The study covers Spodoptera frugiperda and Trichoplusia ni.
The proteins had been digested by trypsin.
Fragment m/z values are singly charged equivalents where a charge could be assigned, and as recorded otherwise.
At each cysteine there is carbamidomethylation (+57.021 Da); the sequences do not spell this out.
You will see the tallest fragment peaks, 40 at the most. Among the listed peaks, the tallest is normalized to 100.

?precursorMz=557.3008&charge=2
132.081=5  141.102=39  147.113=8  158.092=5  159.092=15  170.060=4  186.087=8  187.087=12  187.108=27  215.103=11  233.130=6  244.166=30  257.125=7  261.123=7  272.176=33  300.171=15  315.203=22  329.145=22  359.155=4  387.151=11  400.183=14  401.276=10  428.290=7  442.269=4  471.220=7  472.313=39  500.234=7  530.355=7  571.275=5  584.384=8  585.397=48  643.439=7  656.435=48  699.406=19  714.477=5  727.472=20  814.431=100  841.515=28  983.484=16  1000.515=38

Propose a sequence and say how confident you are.
LWDDGVIAPK (high, 99%)

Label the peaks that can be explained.
147.113 y1 +K; 244.166 y2 +P; 315.203 y3 +A; 428.290 y4 +I; 584.384 y6 +GV; 699.406 y7 +D; 814.431 y8 +D; 1000.515 y9 +W; 300.171 b2 +LW; 983.484 y9-NH3; 272.176 a2; 387.151 int. DDGV; 159.092 imm. W

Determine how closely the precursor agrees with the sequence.
The deviation from the calculated m/z of 557.3006 is +0.4 ppm.